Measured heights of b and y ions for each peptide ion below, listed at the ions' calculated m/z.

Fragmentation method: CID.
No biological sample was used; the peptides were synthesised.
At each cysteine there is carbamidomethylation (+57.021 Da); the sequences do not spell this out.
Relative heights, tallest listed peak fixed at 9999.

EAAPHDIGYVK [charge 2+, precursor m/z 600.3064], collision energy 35
201.087=270 b2
246.181=309 y2
272.124=287 b3
290.179=29 y5++
347.692=50 y6++
369.177=50 b4
396.188=175 b8++
409.245=198 y3
416.222=2108 y7++
464.748=9999 y8++
466.266=956 y4
477.719=91 b9++
500.267=3300 y9++
506.236=219 b5
527.254=310 b10++
535.785=2312 y10++
579.350=1395 y5
621.263=520 b6
694.377=1481 y6
734.347=378 b7
791.368=33 b8
831.436=651 y7
928.489=3718 y8
954.432=331 b9
999.526=322 y9
1053.500=1140 b10
1070.563=93 y10

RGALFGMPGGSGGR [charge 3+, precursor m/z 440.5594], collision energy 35
143.087=13 b3++
145.085=15 y3++
175.119=96 y1
214.130=38 b2
217.111=31 y5++
232.140=52 y2
273.163=67 b5++
285.167=369 b3
289.162=151 y3
294.148=9999 y7++
301.674=204 b6++
359.669=168 y8++
367.194=1683 b7++
376.194=191 y4
388.179=233 y9++
398.251=77 b4
415.721=700 b8++
433.215=374 y5
472.742=131 b10++
490.237=618 y6
516.258=263 b11++
518.256=146 y11++
545.319=307 b5
553.774=729 y12++
573.280=84 b13++
582.285=26 y13++
587.290=2746 y7
602.341=1433 b6
718.330=16 y8
733.381=4265 b7
775.352=33 y9
887.456=6 b9
944.477=7 b10

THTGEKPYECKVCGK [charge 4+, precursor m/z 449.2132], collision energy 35
120.061=4 b2++
147.113=64 y1
199.095=5 b4++
204.134=380 y2
232.120=484 y4++
239.114=3650 b2
251.124=142 y6+++
251.129=142 b7+++
263.616=31 b5++
294.139=13 y7+++
296.168=268 y5++
305.484=169 b8+++
327.664=188 b6++
340.162=542 b3
348.493=34 y8+++
348.498=34 b9+++
364.165=1179 y3
397.183=168 b4
401.841=164 b10+++
440.704=5429 y7++
457.722=89 b8++
463.233=1800 y4
466.557=207 y11+++
522.236=2453 y8++
522.243=2453 b9++
526.226=1703 b5
530.906=269 b13+++
564.933=1290 y14+++
570.762=9999 y9++
591.328=315 y5
602.259=380 b10++
634.810=511 y10++
654.321=593 b6
666.306=251 b11++
699.331=142 y11++
715.840=141 b12++
727.842=297 y12++
751.359=308 y6
751.373=308 b7
778.366=86 y13++
795.856=20 b13++
824.366=6 b14++
880.402=240 y7
914.437=2 b8
1043.465=106 y8
1043.479=106 b9
1140.518=20 y9

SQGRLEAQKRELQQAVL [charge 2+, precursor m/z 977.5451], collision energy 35
273.119=35 b3
429.220=1760 b4
430.266=295 y4
542.305=998 b5
558.325=174 y5
577.823=1100 b10++
642.344=2654 b11++
642.375=2654 y11++
671.347=7758 b6
671.409=7758 y6
698.886=1060 b12++
742.384=2151 b7
762.916=2612 b13++
800.451=590 y7
826.945=2490 b14++
841.489=1410 y14++
862.464=5229 b15++
870.000=5966 y15++
870.443=5966 b8
911.998=9999 b16++
934.029=1318 y16++
956.552=3752 y8
998.538=2636 b9
1084.647=1722 y9
1154.639=1116 b10
1212.706=1064 y10
1283.682=9994 b11
1283.743=9994 y11
1396.766=235 b12
1412.786=1467 y12
1524.824=93 b13
1525.870=3139 y13
1723.920=15 b15
1738.992=23 y15

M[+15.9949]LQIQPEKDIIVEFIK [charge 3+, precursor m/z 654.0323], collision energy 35
204.136=101 y3++
260.197=148 y2
261.127=404 b2
389.185=561 b3
407.265=272 y3
431.276=376 y7++
502.269=446 b4
536.308=735 y4
550.276=1963 b9++
552.837=700 y9++
606.818=1150 b10++
617.358=680 y10++
630.328=1067 b5
635.376=9999 y5
663.360=402 b11++
665.884=1687 y11++
712.895=292 b12++
727.381=301 b6
729.914=545 y12++
748.460=2734 y6
777.416=564 b13++
786.456=2374 y13++
850.485=2497 y14++
850.950=2435 b14++
856.423=346 b7
861.544=617 y7
907.027=1030 y15++
907.492=800 b15++
976.571=409 y8
984.518=109 b8
1099.545=379 b9
1104.666=75 y9
1212.629=159 b10
1233.709=10 y10
1325.713=58 b11
1330.762=34 y11

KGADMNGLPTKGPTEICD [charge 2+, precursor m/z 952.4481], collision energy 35
294.075=360 y2
372.188=981 b4
407.159=468 y3
493.242=173 b10++
503.228=497 b5
536.202=206 y4
557.290=169 b11++
559.263=66 y10++
617.271=624 b6
634.327=207 b13++
637.250=125 y5
644.316=62 y12++
674.293=826 b7
701.338=138 y13++
734.303=960 y6
749.372=749 b15++
766.858=119 y14++
787.377=9999 b8
791.324=3864 y7
805.914=2861 b16++
824.371=2951 y15++
859.890=266 y16++
884.429=383 b9
885.929=2612 b17++
888.401=2240 y17++
919.419=1697 y8

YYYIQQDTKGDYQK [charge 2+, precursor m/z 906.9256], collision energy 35
275.171=221 y2
327.134=3012 b2
420.217=143 y7++
438.235=3100 y3
477.730=25 y8++
490.197=4509 b3
541.759=96 y9++
553.262=602 y4
602.288=238 b9++
603.281=1211 b4
605.789=632 y10++
610.283=3899 y5
630.798=31 b10++
662.331=1450 y11++
688.312=312 b11++
731.340=996 b5
738.378=1504 y6
743.862=9999 y12++
769.844=248 b12++
825.394=2375 y13++
833.873=533 b13++
839.426=5849 y7
859.398=1226 b6
954.453=3923 y8
974.425=1438 b7
1075.473=715 b8
1082.511=3308 y9
1203.568=652 b9
1210.570=4106 y10
1260.589=365 b10
1323.654=2431 y11
1375.616=4233 b11
1486.717=1035 y12
1538.680=882 b12
1649.781=138 y13
1666.738=782 b13

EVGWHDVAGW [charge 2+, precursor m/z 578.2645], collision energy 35
205.097=5727 y1
229.118=768 b2
262.119=9999 y2
286.140=180 b3
333.156=4196 y3
342.659=79 y6++
412.190=82 b7++
432.224=280 y4
435.698=54 y7++
447.709=193 b8++
464.209=4001 y8++
472.219=186 b4
476.220=1470 b9++
513.743=224 y9++
547.251=783 y5
609.278=294 b5
684.310=809 y6
724.305=448 b6
823.373=3808 b7
870.389=163 y7
894.410=5126 b8
927.411=3684 y8
951.432=3974 b9
1026.479=73 y9

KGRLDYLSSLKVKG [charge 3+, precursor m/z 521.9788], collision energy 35
152.105=6 y3++
186.124=124 b2
204.134=780 y2
216.152=56 y4++
228.158=611 b4++
272.694=179 y5++
285.672=1315 b5++
303.203=889 y3
316.211=766 y6++
342.225=934 b3
359.727=1957 y7++
367.203=1210 b6++
416.269=1969 y8++
423.745=5483 b7++
431.298=1445 y4
455.309=1159 b4
467.261=1738 b8++
510.777=4815 b9++
544.382=1415 y5
555.314=356 y10++
567.319=949 b10++
570.336=2383 b5
611.856=356 y11++
631.367=4826 b11++
631.414=4826 y6
680.901=4582 b12++
689.906=414 y12++
718.417=9999 y13++
718.446=9999 y7
733.399=829 b6
831.530=1002 y8
846.483=1082 b7
933.515=188 b8
994.593=686 y9
1020.547=25 b9
1133.631=287 b10
1261.726=9 b11